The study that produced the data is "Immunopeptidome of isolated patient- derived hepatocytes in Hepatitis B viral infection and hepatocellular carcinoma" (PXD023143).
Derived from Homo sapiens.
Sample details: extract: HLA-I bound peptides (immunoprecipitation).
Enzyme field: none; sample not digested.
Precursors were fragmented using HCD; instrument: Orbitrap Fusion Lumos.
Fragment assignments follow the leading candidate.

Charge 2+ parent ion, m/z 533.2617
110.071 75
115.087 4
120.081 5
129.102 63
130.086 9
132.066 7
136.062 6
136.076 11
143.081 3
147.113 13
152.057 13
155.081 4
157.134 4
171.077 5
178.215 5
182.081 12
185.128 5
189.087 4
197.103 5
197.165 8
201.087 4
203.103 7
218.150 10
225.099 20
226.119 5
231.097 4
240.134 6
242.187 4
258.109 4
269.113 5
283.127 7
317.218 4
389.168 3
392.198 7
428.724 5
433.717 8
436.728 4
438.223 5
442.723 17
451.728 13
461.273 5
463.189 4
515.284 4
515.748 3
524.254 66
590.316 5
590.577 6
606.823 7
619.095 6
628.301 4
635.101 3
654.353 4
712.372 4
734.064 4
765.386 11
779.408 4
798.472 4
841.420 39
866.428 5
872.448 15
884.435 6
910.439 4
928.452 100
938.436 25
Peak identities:
mz,ion
182.081,y1 +Y
283.127,y2 +T
628.301,y5 +PFT
841.420,y7 +GR
928.452,y8 +S
225.099,b2 +HS
438.223,b4 +GR
392.198,b7²⁺ +PFT
884.435,b8 +T
442.723,b8²⁺
910.439,y8-H2O
765.386,b7-H2O
866.428,b8-H2O
433.717,b8-H2O²⁺
197.103,a2
524.254,precursor-H2O²⁺
203.103,internal TT
110.071,imm(H)
120.081,imm(F)
136.076,imm(Y)
Matches:
1. HSGRPFTTY - 95%
Formula: C48H68N14O14
Theoretical neutral mass: 1064.5039 Da
Bond coverage: 5 of 8
Protein: Ficolin-3 (FCN3, O75636)
Location: 226-234
Species: Homo sapiens
Observed mass: 1064.509 Da
Order taken from the database: G3-R4, P5-T7